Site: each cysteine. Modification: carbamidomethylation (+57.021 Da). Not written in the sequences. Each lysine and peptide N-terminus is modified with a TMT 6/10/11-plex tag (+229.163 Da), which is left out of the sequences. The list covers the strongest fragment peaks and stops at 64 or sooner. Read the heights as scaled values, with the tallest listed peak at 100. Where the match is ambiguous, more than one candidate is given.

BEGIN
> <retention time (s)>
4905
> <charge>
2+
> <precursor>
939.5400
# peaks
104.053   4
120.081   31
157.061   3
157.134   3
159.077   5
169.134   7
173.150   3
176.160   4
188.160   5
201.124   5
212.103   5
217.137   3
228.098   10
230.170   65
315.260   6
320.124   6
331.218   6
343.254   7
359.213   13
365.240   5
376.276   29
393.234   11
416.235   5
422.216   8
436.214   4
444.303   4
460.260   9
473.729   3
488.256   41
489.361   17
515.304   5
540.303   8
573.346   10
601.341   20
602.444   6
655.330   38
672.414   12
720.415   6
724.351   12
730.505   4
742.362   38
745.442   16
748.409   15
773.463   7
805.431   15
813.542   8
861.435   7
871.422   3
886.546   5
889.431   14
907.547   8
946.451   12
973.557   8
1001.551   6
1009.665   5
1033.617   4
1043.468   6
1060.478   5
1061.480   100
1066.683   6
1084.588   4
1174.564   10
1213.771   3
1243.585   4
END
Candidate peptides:
* EEIFGPVM[Oxidation]QILK	0.90
Modified residues: oxidation on M8
Calculated mass: 1877.0738 Da
Share of listed intensity explained: 44%
Cleavages seen: 10 of 11
From protein: Aldehyde dehydrogenase, mitochondrial (Aldh2, P47738)
Protein's organism: Mus musculus
Residues whose order the peaks leave open: P6-V7
Peak identities:
mz,ion
376.276,y1
489.361,y2
602.444,y3
730.505,y4
359.213,b1
488.256,b2
601.341,b3
748.409,b4
805.431,b5
1001.551,b7
813.542,y5-CH4SO
1009.665,y7-CH4SO
1066.683,y8-CH4SO
1084.588,b8-CH4SO
331.218,a1
460.260,a2
573.346,a3
720.415,a4
973.557,a7
907.547,precursor-CH4SO++
104.053,imm. M
120.081,imm. F
230.170,whole tag
Probably co-isolated: LTLDTIFVPNTGK, 2+, precursor 939.06. Ions: b2 444.303, b4 672.414, y5 745.442, b5 773.463, b6 886.546, b7 1033.617

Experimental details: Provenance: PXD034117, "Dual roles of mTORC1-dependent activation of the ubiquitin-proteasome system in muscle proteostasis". Origin (species): Mus musculus. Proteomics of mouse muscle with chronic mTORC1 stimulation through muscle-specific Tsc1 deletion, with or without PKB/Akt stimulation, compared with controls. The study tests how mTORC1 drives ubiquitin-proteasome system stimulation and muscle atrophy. The sample: material: skeletal muscle. Digestion was done with trypsin. These spectra were measured on Q Exactive HF.